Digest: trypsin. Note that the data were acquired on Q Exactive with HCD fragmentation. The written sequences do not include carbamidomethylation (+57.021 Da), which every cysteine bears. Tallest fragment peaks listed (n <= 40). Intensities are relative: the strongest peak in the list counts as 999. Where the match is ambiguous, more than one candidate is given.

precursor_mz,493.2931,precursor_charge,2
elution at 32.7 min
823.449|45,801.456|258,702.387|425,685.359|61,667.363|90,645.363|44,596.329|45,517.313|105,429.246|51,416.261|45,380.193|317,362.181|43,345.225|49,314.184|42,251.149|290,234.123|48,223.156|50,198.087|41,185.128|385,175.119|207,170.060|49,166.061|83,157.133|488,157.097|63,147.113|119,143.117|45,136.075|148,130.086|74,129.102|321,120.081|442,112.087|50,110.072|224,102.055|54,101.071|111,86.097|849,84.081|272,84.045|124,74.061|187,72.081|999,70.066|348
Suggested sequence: ALVGQTAGIR
Estimated probability: 99%
Mods: none | Error: +0.0 ppm | Explained intensity: 63% | Bonds covered: 7 of 9 | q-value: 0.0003 | Measured neutral mass: 984.572 Da | Order not fixed by the main ion series: A1-L2, G8-I9
Peak assignments:
823.449|45 [unknown],801.456|258 [y8],702.387|425 [y7],685.359|61 [y7-NH3],667.363|90 [unknown],645.363|44 [y6],596.329|45 [unknown],517.313|105 [y5],429.246|51 [unknown],416.261|45 [y4],380.193|317 [unknown],362.181|43 [unknown],345.225|49 [y3],314.184|42 [y6-H2O^2+],251.149|290 [unknown],234.123|48 [unknown],223.156|50 [unknown],198.087|41 [unknown],185.128|385 [b2],175.119|207 [y1],170.060|49 [unknown],166.061|83 [unknown],157.133|488 [a2],157.097|63 [internal-VG],147.113|119 [unknown],143.117|45 [unknown],136.075|148 [unknown],130.086|74 [unknown],129.102|321 [internal-VG-CO],120.081|442 [unknown],112.087|50 [Imm-R-NH3],110.072|224 [unknown],102.055|54 [unknown],101.071|111 [Imm-Q],86.097|849 [Imm-L/I],84.081|272 [unknown],84.045|124 [Imm-Q-NH3],74.061|187 [Imm-T],72.081|999 [Imm-V],70.066|348 [unknown]